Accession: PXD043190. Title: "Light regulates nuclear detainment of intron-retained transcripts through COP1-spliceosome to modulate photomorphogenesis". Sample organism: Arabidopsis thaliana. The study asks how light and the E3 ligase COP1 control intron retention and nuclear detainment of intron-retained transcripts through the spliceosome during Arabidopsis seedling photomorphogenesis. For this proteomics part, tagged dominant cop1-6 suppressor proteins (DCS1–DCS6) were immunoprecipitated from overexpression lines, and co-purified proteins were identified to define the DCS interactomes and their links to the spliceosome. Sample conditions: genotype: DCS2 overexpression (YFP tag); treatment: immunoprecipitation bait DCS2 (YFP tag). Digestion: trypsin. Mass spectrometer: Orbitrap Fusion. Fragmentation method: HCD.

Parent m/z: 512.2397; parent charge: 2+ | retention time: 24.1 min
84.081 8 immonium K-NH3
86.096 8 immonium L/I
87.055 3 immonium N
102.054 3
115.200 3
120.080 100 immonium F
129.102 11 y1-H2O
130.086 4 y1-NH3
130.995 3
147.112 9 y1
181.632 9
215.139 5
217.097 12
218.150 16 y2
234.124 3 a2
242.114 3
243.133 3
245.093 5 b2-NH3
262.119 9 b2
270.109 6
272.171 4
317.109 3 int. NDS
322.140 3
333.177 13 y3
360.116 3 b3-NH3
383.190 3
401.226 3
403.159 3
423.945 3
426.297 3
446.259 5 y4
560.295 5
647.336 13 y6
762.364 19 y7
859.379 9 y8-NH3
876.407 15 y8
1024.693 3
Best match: FNDSNIDAK
Conf.: very high
Modifications: none
Chemical formula: C43H66N12O17
Precursor error: -2.0 ppm
Share of listed intensity explained: 77%
Bond coverage: 7 of 8
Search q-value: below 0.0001